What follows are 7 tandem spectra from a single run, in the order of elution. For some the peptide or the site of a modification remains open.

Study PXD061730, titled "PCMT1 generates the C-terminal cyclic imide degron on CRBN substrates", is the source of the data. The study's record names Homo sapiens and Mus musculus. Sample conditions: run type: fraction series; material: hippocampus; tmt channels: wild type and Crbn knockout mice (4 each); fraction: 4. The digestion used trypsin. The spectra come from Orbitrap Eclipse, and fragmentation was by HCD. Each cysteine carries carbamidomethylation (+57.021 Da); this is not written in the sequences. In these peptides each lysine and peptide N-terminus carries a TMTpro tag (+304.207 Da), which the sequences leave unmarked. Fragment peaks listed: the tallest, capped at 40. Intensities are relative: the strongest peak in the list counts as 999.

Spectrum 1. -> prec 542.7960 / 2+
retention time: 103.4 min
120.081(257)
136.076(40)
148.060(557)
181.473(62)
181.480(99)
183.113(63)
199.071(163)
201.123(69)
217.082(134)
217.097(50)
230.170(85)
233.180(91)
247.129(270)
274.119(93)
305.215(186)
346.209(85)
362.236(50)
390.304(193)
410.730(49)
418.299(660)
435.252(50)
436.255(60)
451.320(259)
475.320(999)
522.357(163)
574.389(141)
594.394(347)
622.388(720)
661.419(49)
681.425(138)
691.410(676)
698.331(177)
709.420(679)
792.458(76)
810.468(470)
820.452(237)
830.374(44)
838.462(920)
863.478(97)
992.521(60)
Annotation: immonium F (120.081); y(1) (148.060); int. SE-H2O (199.071); int. SE (217.082); y(2) (247.129); intact tag (305.215); a(1) (390.304); b(1) (418.299); b(2) (475.320); a(3) (594.394); b(3) (622.388); a(4) (681.425); b(4)-H2O (691.410); b(4) (709.420); a(5) (810.468); b(5)-H2O (820.452); b(5) (838.462)
Peptide candidates:
1. LGFSEVE (prob. 0.99)

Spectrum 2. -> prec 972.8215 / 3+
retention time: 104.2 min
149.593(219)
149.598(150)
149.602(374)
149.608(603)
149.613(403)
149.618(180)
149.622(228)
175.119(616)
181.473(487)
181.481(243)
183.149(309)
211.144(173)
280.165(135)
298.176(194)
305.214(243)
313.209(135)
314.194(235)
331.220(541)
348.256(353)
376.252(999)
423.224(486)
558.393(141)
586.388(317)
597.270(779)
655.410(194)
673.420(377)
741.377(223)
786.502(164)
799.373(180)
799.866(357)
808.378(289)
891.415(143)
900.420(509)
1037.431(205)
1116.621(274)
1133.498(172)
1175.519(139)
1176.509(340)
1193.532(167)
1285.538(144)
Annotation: y(1) (175.119); int. PI-CO (183.149); int. PI (211.144); int. PIS-H2O (280.165); int. PIS (298.176); intact tag (305.214); y(2)-H2O (313.209); y(2)-NH3 (314.194); y(2) (331.220); a(1) (348.256); b(1) (376.252); int. PPLN[+0.9840] (423.224); a(3) (558.393); b(3) (586.388); y(11)(2+) (597.270); b(4)-H2O (655.410); b(4) (673.420); b(5) (786.502); y(15)-H2O(2+) (799.373); y(15)-NH3(2+) (799.866); y(15)(2+) (808.378); y(17)-H2O(2+) (891.415); y(17)(2+) (900.420); b(8) (1116.621); y(11)-H2O (1175.519); y(11)-NH3 (1176.509); y(11) (1193.532)
Peptide candidates:
1. APISLSQDPSPPLN[+0.9840]GSTTSCGPDRR as its M+1 isotope (prob. 0.90)

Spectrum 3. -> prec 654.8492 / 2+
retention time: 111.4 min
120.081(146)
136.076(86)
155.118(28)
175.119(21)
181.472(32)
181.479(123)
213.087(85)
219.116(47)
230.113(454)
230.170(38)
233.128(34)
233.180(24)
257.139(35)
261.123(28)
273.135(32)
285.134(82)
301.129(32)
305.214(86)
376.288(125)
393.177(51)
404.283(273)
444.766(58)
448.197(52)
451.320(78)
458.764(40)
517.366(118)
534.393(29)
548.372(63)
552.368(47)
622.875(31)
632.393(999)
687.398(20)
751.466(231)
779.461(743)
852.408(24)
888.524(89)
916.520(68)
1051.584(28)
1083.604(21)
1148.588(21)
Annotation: immonium F (120.081); immonium Y (136.076); y(2)-NH3 (213.087); y(2) (230.113); int. YP-CO (233.128); int. FH-CO (257.139); int. YP (261.123); int. HY-CO (273.135); int. FH (285.134); int. HY (301.129); intact tag (305.214); a(1) (376.288); y(3) (393.177); b(1) (404.283); int. FHY (448.197); b(5)(2+) (458.764); b(2) (517.366); b(3) (632.393); a(4) (751.466); b(4) (779.461); a(5) (888.524); b(5) (916.520)
Peptide candidates:
1. VIDFHYPN (prob. 0.99)

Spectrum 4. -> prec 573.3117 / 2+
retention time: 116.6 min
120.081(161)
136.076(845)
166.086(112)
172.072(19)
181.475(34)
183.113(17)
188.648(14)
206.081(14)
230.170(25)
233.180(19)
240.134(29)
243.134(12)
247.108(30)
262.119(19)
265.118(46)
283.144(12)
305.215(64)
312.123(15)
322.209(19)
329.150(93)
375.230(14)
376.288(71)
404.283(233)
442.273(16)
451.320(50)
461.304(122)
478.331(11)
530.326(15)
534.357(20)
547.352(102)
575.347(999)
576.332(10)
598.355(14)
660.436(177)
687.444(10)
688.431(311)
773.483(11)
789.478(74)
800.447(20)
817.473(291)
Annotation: immonium F (120.081); immonium Y (136.076); y(1) (166.086); int. GN (172.072); int. IE (243.134); intact tag (305.215); y(2) (329.150); a(1) (376.288); b(1) (404.283); b(2) (461.304); a(3) (547.352); b(3) (575.347); a(4) (660.436); b(4) (688.431); a(5) (789.478); b(5)-NH3 (800.447); b(5) (817.473)
Peptide candidates:
1. VGNIEYF (prob. 0.99)

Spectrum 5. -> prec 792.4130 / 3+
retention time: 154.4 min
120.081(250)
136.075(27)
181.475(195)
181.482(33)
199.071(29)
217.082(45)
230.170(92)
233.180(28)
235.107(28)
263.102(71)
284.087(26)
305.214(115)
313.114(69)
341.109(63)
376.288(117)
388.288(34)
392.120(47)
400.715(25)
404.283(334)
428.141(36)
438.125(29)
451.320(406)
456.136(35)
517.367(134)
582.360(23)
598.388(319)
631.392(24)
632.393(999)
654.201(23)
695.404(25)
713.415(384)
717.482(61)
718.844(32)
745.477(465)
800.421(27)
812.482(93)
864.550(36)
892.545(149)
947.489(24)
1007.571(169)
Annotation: immonium F (120.081); int. DT-H2O (199.071); int. DT (217.082); int. FD-CO (235.107); int. FD (263.102); int. N[-17.0265]GE (284.087); intact tag (305.214); int. GN[-17.0265]GE (341.109); a(1) (376.288); b(1) (404.283); y(1) (451.320); b(2) (517.367); y(2) (598.388); b(3) (632.393); y(3)-H2O (695.404); y(3) (713.415); a(4) (717.482); b(4) (745.477); y(4) (812.482); a(5) (864.550); b(5) (892.545); b(6) (1007.571)
Peptide candidates:
1. VIDIFDTDGN[-17.0265]GEVDFK (prob. 0.70)

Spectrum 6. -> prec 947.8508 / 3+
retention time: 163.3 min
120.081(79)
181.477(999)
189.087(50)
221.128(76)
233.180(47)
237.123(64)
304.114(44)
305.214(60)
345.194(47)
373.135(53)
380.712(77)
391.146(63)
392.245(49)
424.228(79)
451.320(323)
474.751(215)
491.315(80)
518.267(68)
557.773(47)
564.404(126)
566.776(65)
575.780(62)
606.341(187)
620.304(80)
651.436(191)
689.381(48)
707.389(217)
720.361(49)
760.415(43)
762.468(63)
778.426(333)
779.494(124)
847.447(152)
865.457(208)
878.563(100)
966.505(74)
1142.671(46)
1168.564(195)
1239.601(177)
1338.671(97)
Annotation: immonium F (120.081); int. ST (189.087); int. TSD (304.114); intact tag (305.214); int. STSD (391.146); b(1) (392.245); y(1) (451.320); b(2) (491.315); y(2) (564.404); b(3) (606.341); y(3) (651.436); b(4)-H2O (689.381); b(4) (707.389); b(5)-H2O (760.415); y(4)-NH3 (762.468); b(5) (778.426); y(4) (779.494); b(6)-H2O (847.447); b(6) (865.457); y(5) (878.563); b(7) (966.505); y(7) (1142.671); b(9) (1168.564); b(10) (1239.601); b(11) (1338.671)
Peptide candidates:
1. SVDTASTSDAVTFITYVQSLK (prob. 0.99)

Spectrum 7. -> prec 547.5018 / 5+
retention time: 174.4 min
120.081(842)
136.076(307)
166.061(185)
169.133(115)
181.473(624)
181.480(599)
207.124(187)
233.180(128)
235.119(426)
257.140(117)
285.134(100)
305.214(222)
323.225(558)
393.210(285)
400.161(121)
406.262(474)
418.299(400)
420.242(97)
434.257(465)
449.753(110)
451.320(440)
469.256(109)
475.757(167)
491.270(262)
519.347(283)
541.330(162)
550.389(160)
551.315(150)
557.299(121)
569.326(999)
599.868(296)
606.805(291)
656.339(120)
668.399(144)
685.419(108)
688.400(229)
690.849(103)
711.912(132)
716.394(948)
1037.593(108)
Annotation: immonium F (120.081); intact tag (305.214); b(4)(2+) (393.210); int. HDF (400.161); b(1) (420.242); b(5)(2+) (449.753); y(1) (451.320); y(5)(2+) (469.256); b(6)-H2O(2+) (491.270); b(2) (557.299); y(3)-NH3 (668.399); y(3) (685.419)
Peptide candidates:
1. DHIDITINPVQMLHDFSK as its M+2 isotope (prob. 0.90)